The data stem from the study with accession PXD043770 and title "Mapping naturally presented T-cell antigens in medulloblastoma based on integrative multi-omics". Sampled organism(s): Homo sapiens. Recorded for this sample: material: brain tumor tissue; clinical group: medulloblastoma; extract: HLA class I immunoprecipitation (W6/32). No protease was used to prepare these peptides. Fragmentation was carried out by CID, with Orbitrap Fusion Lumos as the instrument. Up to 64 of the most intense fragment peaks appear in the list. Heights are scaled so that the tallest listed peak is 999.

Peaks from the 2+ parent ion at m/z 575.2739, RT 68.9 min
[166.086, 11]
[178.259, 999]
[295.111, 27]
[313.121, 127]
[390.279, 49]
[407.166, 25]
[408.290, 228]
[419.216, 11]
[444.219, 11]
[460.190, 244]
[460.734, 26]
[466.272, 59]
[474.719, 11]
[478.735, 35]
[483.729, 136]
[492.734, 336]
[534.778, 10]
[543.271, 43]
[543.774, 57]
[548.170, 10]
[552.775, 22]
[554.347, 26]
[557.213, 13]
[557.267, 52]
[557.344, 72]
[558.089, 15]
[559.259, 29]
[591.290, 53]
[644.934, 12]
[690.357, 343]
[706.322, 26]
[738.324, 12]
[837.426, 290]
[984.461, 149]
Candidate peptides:
* RTADFVFM[+15.9949]F, 99%
Mods: oxidation on M8; Elemental formula: C54H76N12O14S; Error: +0.7 ppm; Bond coverage: 5 of 8; Neutral mass: 1148.533 Da
Ion assignments: 690.357: b6, 492.734: b8 2+, 837.426: b7, 460.190: y3, 984.461: b8, 483.729: b8-H2O 2+, 313.121: y2, 543.774: precursor-CH4SO 2+ M+1, 591.290: b5, 543.271: precursor-CH4SO 2+, 559.259: y4, 295.111: y2-H2O, 706.322: y5, 419.216: b7 2+, 166.086: y1, 444.219: b4